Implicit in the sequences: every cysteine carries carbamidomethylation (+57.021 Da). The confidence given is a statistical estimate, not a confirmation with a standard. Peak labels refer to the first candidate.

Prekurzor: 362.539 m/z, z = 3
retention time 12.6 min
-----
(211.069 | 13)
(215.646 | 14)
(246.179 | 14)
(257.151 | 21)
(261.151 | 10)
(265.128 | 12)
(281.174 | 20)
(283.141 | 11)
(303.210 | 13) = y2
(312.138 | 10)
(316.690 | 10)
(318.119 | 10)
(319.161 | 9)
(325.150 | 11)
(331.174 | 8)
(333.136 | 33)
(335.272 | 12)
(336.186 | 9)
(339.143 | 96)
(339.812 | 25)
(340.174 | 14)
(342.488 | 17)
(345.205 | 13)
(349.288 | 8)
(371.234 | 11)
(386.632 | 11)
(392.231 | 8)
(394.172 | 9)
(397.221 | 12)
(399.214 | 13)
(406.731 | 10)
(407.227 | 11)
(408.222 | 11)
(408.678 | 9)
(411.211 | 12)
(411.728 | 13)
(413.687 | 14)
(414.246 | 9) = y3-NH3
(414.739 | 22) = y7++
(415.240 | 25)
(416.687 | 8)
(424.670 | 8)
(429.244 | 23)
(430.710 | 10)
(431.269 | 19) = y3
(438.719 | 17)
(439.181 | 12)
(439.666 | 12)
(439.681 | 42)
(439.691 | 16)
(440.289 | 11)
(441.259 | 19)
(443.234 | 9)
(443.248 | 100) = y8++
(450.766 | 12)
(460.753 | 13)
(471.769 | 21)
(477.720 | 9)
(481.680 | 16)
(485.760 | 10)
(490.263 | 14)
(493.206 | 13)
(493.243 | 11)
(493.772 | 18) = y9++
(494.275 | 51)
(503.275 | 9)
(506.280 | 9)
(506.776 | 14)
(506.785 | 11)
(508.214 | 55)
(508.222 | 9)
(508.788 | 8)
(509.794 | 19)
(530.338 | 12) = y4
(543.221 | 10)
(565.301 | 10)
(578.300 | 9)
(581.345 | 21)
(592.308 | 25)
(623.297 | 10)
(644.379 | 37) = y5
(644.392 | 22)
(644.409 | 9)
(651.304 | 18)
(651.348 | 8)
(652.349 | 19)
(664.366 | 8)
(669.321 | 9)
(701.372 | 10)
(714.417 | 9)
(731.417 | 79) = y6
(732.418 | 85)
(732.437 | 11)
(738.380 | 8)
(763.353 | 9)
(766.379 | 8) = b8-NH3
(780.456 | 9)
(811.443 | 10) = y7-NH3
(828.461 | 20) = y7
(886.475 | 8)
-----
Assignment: VTGPSNVQKR
Conf.: secure
Modified residues: none
Monoisotopic mass: 1084.5989 Da
Intensity explained: 20%
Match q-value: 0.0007

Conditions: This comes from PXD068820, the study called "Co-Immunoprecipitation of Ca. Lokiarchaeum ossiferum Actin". The sample originates from Candidatus Lokiarchaeum ossiferum. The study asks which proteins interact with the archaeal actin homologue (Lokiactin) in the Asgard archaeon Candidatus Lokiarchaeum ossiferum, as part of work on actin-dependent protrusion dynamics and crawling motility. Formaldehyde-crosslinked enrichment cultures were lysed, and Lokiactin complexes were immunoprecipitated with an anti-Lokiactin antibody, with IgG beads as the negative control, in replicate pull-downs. Digestion of the proteins employed trypsin. Instrument of acquisition: timsTOF HT.